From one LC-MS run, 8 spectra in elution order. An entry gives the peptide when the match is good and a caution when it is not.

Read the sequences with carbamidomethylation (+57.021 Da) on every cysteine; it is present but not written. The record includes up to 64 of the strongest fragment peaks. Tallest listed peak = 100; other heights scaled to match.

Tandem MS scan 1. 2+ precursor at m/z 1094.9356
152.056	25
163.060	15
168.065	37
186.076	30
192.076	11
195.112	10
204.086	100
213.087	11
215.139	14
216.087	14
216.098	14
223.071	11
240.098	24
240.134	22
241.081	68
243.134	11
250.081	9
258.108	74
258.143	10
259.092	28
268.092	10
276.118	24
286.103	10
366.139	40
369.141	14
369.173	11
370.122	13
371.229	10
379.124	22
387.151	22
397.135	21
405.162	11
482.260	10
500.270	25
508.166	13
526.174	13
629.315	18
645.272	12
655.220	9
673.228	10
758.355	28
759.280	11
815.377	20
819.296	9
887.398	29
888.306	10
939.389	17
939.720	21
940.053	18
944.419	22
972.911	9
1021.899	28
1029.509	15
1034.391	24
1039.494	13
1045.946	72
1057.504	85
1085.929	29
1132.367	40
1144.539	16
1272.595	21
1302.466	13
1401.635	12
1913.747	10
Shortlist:
- LEKEEEEGISQES[+79.9663]SEEEQ (about even, 55%)
- LEKEEEEGISQESS[+79.9663]EEEQ (about even, 45%)
Same sequence; the site is what is uncertain.
Observed mass: 2187.857 Da
Matched peaks for the first candidate: 215.139 a2; 216.098 int(SQ); 240.134 int(EK-H2O); 243.134 b2; 258.108 y2-H2O; 258.143 int(EK); 259.092 y2-NH3; 276.118 y2; 371.229 b3; 387.151 y3-H2O; 405.162 y3; 482.260 b4-H2O; 500.270 b4; 629.315 b5; 758.355 b6; 819.296 y7-H3PO4; 887.398 b7; 944.419 b8; 972.911 b17-H3PO4++; 1021.899 b17++; 1029.509 a9; 1034.391 y9-H3PO4; 1039.494 b9-H2O; 1045.946 p-H3PO4++; 1057.504 b9; 1085.929 p-H2O++; 1132.367 y9; 1144.539 b10; 1272.595 b11; 1302.466 y11; 1401.635 b12; 1913.747 b16

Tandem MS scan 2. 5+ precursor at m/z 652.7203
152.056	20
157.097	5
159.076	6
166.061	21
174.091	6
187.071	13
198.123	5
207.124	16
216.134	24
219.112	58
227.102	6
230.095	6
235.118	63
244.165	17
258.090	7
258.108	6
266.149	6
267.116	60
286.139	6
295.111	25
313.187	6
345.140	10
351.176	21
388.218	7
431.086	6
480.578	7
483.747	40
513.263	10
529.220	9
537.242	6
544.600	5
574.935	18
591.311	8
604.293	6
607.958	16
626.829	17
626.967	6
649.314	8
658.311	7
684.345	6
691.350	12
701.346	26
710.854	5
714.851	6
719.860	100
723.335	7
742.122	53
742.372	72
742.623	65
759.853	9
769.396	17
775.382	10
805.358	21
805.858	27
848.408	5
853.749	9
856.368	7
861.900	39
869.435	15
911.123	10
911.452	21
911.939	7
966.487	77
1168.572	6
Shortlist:
- YMPHPETPSKPSPCLVGEASKPPAPSEGSPK (almost certain, 99%)
Explained intensity: 69%
Cleavages seen: 15 of 30
Observed mass: 3258.565 Da
Specificity: one end was not made by the enzyme
Residues whose order the peaks leave open: Y1-M2, P3-H4, P5-T7, P8-C14, S20-K21, P23-A24, S26-E27, G28-S29, P30-K31
Matched peaks: 157.097 y3-H2O++; 159.076 int(AS); 187.071 int(GE); 198.123 int(SK-H2O); 207.124 int(PH-CO); 216.134 int(SK); 227.102 int(PE); 230.095 int(PC-CO); 235.118 int(PH); 244.165 y2; 258.090 int(PC); 258.108 int(GEA); 266.149 int(PPA); 267.116 a2; 286.139 int(TPS); 295.111 b2; 313.187 y3-H2O; 345.140 int(GEAS); 351.176 y7++; 388.218 y4; 483.747 y10++; 513.263 y16+++; 529.220 b4; 537.242 b14+++; 574.935 b15+++; 591.311 y12++; 604.293 y6; 607.958 b16+++; 626.829 y13++; 626.967 b17+++; 649.314 p-NH3^5; 691.350 y14++; 701.346 y7; 710.854 y15-H2O++; 719.860 y15++; 769.396 y16++; 805.358 b14++; 805.858 b14++ iso1; 853.749 b24+++; 856.368 b7; 861.900 b15++; 869.435 y9; 911.123 y27+++; 911.452 y27+++ iso1; 966.487 y10

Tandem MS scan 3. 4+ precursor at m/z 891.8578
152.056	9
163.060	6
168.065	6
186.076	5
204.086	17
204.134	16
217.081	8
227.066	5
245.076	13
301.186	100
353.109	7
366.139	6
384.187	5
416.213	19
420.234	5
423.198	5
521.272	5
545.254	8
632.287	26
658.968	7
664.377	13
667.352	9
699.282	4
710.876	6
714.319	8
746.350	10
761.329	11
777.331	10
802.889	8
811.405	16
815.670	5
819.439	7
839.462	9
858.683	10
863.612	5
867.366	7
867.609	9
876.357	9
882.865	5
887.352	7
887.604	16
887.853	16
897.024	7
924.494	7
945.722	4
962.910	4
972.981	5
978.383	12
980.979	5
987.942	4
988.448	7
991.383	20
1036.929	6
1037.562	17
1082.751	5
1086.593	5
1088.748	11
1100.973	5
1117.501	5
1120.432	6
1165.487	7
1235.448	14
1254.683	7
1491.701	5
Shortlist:
- LKDLGHPVEEEDELES[+79.9663]GDQEDEDDESEDPGK (highly likely, 95%)
Explained intensity: 67%
Cleavages seen: 15 of 30
Observed mass: 3563.402 Da
Residues whose order the peaks leave open: L1-H6, P7-E13, E15-D18, G30-K31
Matched peaks: 204.134 y2; 217.081 int(ES); 227.066 int(ED-H2O); 245.076 int(ED); 301.186 y3; 416.213 y4; 423.198 int(DLGH); 545.254 y5; 632.287 y6; 664.377 b6; 699.282 int(PVEEED); 746.350 b13++; 761.329 y7; 777.331 b20+++; 802.889 b14++; 815.670 b21+++; 858.683 b22+++; 867.366 p-H3PO4++++; 876.357 y8; 887.352 p-H2O++++; 887.604 p-NH3++++; 887.853 p-NH3++++ iso1; 897.024 b23+++; 978.383 b25+++; 987.942 b18-H3PO4++; 988.448 b18-H3PO4++ iso1; 991.383 y9; 1036.929 b18++; 1088.748 b28+++; 1100.973 b19++; 1120.432 y10; 1165.487 b20++; 1235.448 y11; 1491.701 b13

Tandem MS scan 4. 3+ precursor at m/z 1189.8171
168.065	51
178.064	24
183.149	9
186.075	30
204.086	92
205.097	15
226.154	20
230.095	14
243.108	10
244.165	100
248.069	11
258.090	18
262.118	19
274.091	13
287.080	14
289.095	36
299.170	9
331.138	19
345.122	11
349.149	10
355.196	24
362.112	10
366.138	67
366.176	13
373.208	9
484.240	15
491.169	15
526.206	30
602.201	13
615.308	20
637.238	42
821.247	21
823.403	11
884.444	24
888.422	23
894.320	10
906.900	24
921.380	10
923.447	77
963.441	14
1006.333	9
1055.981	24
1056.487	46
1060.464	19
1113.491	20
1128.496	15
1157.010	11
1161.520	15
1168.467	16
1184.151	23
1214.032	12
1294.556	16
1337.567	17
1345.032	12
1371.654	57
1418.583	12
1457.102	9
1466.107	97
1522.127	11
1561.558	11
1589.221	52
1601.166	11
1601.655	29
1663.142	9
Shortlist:
- FGGSCQPCSCNSN[+0.9840]GQLGSCHPLTGDCINQEPK (almost certain, 98%)
Explained intensity: 55%
Cleavages seen: 18 of 31
Observed mass: 3566.429 Da
Residues whose order the peaks leave open: F1-G2, C5-Q6, P7-C8, S9-C10, G14-Q15, G17-H20, P21-L22, G24-D25, C26-I27, N28-Q29, P31-K32
Matched peaks: 205.097 b2; 226.154 y2-H2O; 230.095 int(PC-CO); 243.108 int(NQ); 244.165 y2; 248.069 int(SC); 258.090 int(PC); 262.118 b3; 289.095 int(CQ); 299.170 int(GQL); 331.138 b4-H2O; 345.122 int(PCS); 349.149 b4; 355.196 y3-H2O; 362.112 int(SCN); 373.208 y3; 484.240 y4-NH3; 491.169 b5-H2O; 615.308 y5; 637.238 b6; 888.422 y7; 894.320 b8; 906.900 y16++; 963.441 y17++; 1055.981 y19++; 1056.487 y19++ iso1; 1060.464 y9; 1113.491 y20++; 1157.010 y21++; 1161.520 y10; 1184.151 p-NH3+++; 1214.032 y22++; 1337.567 y24++; 1371.654 y12; 1457.102 y26-H2O++; 1466.107 y26++

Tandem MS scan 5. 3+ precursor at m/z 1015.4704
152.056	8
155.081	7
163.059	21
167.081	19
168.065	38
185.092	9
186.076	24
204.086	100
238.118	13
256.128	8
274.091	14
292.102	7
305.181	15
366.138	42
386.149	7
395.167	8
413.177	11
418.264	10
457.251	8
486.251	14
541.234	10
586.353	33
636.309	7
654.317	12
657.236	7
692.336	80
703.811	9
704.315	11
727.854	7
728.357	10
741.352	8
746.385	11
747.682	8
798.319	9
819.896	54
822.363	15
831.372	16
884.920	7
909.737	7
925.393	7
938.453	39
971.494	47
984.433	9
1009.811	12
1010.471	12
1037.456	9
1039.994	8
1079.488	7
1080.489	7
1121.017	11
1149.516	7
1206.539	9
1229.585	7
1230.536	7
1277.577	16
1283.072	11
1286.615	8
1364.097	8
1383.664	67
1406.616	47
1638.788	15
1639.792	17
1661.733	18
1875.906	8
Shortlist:
- TQSHSISSSSFGAEPSAPGGGGSPGACPALGTK (almost certain, 99%)
Explained intensity: 60%
Cleavages seen: 16 of 32
Observed mass: 3043.389 Da
Specificity: one end was not made by the enzyme
Residues whose order the peaks leave open: T1-S5, S8-F11, P15-S16, G20-S23, P24-A26, P28-A29, G31-K33
Matched peaks: 155.081 int(PG); 167.081 int(PS-H2O); 185.092 int(PS); 238.118 int(PSA-H2O); 256.128 int(PSA); 305.181 y3; 386.149 int(PGAC); 413.177 int(PGGGGS); 418.264 y4; 486.251 y10++; 541.234 b5; 586.353 y6; 636.309 b6-H2O; 654.317 b6; 692.336 y16++; 703.811 b14++; 704.315 b14++ iso1; 727.854 y17++; 728.357 y17++ iso1; 741.352 b7; 746.385 y7; 819.896 y19++; 822.363 b17-H2O++; 831.372 b17++; 971.494 y10; 984.433 b10-H2O; 1037.456 b23++; 1149.516 b11; 1206.539 b12; 1229.585 y14; 1277.577 b13; 1286.615 y15; 1383.664 y16; 1406.616 b14; 1638.788 y19; 1639.792 y19 iso1; 1661.733 b17

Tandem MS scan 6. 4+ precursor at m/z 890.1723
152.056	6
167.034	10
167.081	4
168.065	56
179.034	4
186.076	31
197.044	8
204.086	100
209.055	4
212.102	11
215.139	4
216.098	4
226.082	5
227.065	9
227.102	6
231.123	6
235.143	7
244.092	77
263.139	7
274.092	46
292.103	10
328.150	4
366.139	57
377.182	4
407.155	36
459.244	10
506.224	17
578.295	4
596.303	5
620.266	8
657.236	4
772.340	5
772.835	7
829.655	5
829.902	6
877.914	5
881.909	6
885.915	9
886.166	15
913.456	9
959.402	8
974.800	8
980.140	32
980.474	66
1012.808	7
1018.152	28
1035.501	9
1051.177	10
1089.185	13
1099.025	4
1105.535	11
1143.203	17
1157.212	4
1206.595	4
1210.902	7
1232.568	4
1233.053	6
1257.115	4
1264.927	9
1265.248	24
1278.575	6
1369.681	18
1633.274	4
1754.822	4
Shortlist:
- DQYVNPNSQTTLGQEKPSEQEMSEIKHPETI (highly likely, 90%)
Explained intensity: 40%
Cleavages seen: 8 of 30
Observed mass: 3556.660 Da
Specificity: one end was not made by the enzyme
Residues whose order the peaks leave open: D1-Q2, P6-L12, G13-K16, P17-K26, P28-I31
Matched peaks: 215.139 y2-H2O; 216.098 a2; 226.082 b2-H2O; 227.065 b2-NH3; 244.092 b2; 328.150 int(PET); 377.182 int(YVN); 407.155 b3; 459.244 y4; 506.224 b4; 578.295 y5-H2O; 596.303 y5; 620.266 b5; 877.914 y15++; 885.915 p-NH3++++; 886.166 p-NH3++++ iso1; 980.140 y26+++; 980.474 y26+++ iso1; 1018.152 y27+++; 1051.177 y28+++; 1099.025 y19++; 1105.535 y29+++; 1754.822 y15

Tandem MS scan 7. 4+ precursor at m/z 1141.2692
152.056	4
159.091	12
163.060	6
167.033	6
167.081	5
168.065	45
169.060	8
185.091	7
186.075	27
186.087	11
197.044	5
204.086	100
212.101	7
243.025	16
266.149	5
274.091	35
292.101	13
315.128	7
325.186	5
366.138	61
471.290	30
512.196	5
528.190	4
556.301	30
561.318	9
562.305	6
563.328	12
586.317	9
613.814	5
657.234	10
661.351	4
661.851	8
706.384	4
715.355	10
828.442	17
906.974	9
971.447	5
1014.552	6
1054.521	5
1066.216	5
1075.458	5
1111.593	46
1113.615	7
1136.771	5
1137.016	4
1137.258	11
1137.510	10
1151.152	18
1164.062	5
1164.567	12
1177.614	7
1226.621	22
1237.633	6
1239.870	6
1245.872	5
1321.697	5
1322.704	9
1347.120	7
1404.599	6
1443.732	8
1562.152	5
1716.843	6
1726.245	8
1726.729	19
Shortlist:
- GQEPNDTNQYLKPPSRPS[+79.9663]PDSSESDWETLDPSVLEDPNLK (less likely, 20%)
- GQEPNDTNQY[+79.9663]LKPPSRPSPDSSESDWETLDPSVLEDPNLK (less likely, 15%)
- anything else (more likely than not, 65%)
Same sequence; the site is what is uncertain.
Observed mass: 4561.048 Da
Matched peaks for the first candidate: 159.091 Imm-W; 169.060 b2-NH3; 186.087 b2; 315.128 b3; 325.186 int(PNL); 471.290 y4; 556.301 y10++; 586.317 y5; 613.814 y11++; 661.351 y12-H2O++; 715.355 y6; 828.442 y7; 1111.593 y10; 1136.771 p-H2O++++; 1137.016 p-NH3++++; 1137.258 p-NH3++++ iso1; 1137.510 p-NH3++++ iso2; 1151.152 b30+++; 1226.621 y11; 1321.697 y12-H2O

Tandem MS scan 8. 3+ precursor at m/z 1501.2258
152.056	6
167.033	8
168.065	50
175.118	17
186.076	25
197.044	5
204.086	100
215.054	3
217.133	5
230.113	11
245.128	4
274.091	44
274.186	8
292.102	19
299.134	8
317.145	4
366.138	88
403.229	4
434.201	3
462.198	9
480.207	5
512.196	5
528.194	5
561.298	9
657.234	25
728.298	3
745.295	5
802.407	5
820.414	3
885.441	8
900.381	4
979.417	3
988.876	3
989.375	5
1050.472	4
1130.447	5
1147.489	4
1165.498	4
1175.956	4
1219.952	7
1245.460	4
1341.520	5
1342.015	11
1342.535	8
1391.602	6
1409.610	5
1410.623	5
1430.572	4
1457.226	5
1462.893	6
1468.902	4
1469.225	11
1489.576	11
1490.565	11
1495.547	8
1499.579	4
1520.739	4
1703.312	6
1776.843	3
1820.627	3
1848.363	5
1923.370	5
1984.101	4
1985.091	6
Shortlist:
- TQSYPTDWS[+79.9663]DDESNNPFSSTDANGDSNPFDDDATS[+79.9663]GTEVR (about even, 50%)
- TQSYPTDWSDDES[+79.9663]NNPFSSTDANGDSNPFDDDATS[+79.9663]GTEVR (less likely, 25%)
- anything else (less likely, 25%)
Same sequence; the site is what is uncertain.
Observed mass: 4500.656 Da
Matched peaks for the first candidate: 175.118 y1; 230.113 b2; 274.186 y2; 299.134 b3-H2O; 317.145 b3; 403.229 y3; 462.198 b4-H2O; 480.207 b4; 561.298 y5; 728.298 y6; 745.295 y13++; 802.407 y8-H3PO4; 900.381 y8; 979.417 b8; 988.876 y18++; 989.375 y18++ iso1; 1147.489 y11-H3PO4; 1175.956 y22++; 1245.460 y11; 1341.520 y25++; 1342.015 y25++ iso1; 1391.602 y13-H3PO4; 1489.576 y13; 1490.565 y28-NH3++; 1495.547 p-NH3+++; 1820.627 b15

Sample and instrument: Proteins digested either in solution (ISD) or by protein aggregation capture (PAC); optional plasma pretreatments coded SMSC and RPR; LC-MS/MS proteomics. Proteolytic enzyme: trypsin. MS/MS fragmentation: HCD.